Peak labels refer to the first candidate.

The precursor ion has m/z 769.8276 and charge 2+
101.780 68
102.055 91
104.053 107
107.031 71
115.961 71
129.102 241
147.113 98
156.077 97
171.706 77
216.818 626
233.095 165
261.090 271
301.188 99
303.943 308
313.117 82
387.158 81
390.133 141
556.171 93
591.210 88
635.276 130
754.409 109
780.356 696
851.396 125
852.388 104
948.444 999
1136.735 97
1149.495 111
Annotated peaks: 147.113 y1 +K; 780.356 y7; 851.396 y8 +A; 948.444 y9 +P; 261.090 b2 +ME; 390.133 b3 +E; 591.210 b5 +SN; 129.102 y1-H2O; 233.095 a2; 102.055 immonium E; 104.053 immonium M
Sequence: MEESNPAPTSC(+57.02)TSK, probability 90%
Modified residues: carbamidomethylation on C11; Precursor error: +1.2 ppm; Cleavages seen: 6 of 13; Protein match: FYVE, RhoGEF and PH domain-containing protein 4 (Fgd4, Q91ZT5); Position in protein: 1-14; Taxon: Mus musculus

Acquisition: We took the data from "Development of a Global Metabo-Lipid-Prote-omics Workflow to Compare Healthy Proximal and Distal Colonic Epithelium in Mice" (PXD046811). The origin of the sample is Mus musculus. Recorded for this sample: genotype: wild type; health: healthy. The peptides come from proteins digested with trypsin. Tandem mass spectra were obtained on Q Exactive HF-X by means of HCD fragmentation.